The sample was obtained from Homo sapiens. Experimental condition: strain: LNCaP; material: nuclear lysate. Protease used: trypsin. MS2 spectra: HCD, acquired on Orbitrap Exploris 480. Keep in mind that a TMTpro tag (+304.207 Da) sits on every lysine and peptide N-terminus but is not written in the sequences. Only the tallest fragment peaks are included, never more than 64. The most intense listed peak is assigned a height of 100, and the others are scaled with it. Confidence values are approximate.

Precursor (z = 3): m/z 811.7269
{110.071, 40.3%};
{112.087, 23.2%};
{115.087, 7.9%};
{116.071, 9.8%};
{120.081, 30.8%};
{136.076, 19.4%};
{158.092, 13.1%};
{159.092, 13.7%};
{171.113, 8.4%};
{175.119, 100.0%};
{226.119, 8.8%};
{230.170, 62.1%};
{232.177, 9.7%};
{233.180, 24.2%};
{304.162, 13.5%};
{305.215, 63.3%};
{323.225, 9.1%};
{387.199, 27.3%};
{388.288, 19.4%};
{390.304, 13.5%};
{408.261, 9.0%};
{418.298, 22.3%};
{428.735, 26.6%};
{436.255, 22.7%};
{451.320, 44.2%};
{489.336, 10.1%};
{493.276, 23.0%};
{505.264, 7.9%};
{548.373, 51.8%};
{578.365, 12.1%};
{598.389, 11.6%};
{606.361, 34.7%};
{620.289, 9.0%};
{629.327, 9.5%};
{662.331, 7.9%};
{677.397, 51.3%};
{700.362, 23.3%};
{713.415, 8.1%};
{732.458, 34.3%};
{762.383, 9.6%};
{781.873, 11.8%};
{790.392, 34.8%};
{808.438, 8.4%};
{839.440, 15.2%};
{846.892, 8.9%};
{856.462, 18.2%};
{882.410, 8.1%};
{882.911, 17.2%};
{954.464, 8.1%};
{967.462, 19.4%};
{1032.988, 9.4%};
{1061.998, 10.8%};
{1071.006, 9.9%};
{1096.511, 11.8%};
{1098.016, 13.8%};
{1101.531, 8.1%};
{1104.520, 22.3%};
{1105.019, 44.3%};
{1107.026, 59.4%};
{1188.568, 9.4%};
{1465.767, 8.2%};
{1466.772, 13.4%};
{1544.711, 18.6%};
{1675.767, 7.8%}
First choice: MGLAMGGGGGASFDRAIEM[+15.9949]ER, good
Modifications: oxidation on M19
Theoretical neutral mass: 2432.1571 Da
Error: +0.7 ppm
Explained intensity: 39%
Cleavages seen: 7 of 20
Protein: Heterogeneous nuclear ribonucleoprotein M (HNRNPM, P52272)
Location: 607-627
Taxon: Homo sapiens
Neutral mass: 2432.159 Da
Order taken from the database: G6-M19
Interpreted peaks:
{110.071, 40.3%} (unknown);
{112.087, 23.2%} (R-NH3 immonium);
{115.087, 7.9%} (unknown);
{116.071, 9.8%} (unknown);
{120.081, 30.8%} (F immonium);
{136.076, 19.4%} (unknown);
{158.092, 13.1%} (y1-NH3);
{159.092, 13.7%} (unknown);
{171.113, 8.4%} (unknown);
{175.119, 100.0%} (y1);
{226.119, 8.8%} (unknown);
{230.170, 62.1%} (unknown);
{232.177, 9.7%} (unknown);
{233.180, 24.2%} (unknown);
{304.162, 13.5%} (y2);
{305.215, 63.3%} (tag ion);
{323.225, 9.1%} (unknown);
{387.199, 27.3%} (y3-CH4SO);
{388.288, 19.4%} (unknown);
{390.304, 13.5%} (unknown);
{408.261, 9.0%} (a1);
{418.298, 22.3%} (unknown);
{428.735, 26.6%} (unknown);
{436.255, 22.7%} (b1);
{451.320, 44.2%} (unknown);
{489.336, 10.1%} (unknown);
{493.276, 23.0%} (b2);
{505.264, 7.9%} (unknown);
{548.373, 51.8%} (unknown);
{578.365, 12.1%} (a3);
{598.389, 11.6%} (unknown);
{606.361, 34.7%} (b3);
{620.289, 9.0%} (unknown);
{629.327, 9.5%} (y5-CH4SO);
{662.331, 7.9%} (unknown);
{677.397, 51.3%} (b4);
{700.362, 23.3%} (y6-CH4SO);
{713.415, 8.1%} (unknown);
{732.458, 34.3%} (unknown);
{762.383, 9.6%} (unknown);
{781.873, 11.8%} (unknown);
{790.392, 34.8%} (prec-CH4SO 3+);
{808.438, 8.4%} (b5);
{839.440, 15.2%} (unknown);
{846.892, 8.9%} (unknown);
{856.462, 18.2%} (y7-CH4SO);
{882.410, 8.1%} (unknown);
{882.911, 17.2%} (unknown);
{954.464, 8.1%} (unknown);
{967.462, 19.4%} (unknown);
{1032.988, 9.4%} (unknown);
{1061.998, 10.8%} (unknown);
{1071.006, 9.9%} (unknown);
{1096.511, 11.8%} (unknown);
{1098.016, 13.8%} (unknown);
{1101.531, 8.1%} (unknown);
{1104.520, 22.3%} (unknown);
{1105.019, 44.3%} (unknown);
{1107.026, 59.4%} (unknown);
{1188.568, 9.4%} (unknown);
{1465.767, 8.2%} (unknown);
{1466.772, 13.4%} (unknown);
{1544.711, 18.6%} (unknown);
{1675.767, 7.8%} (unknown)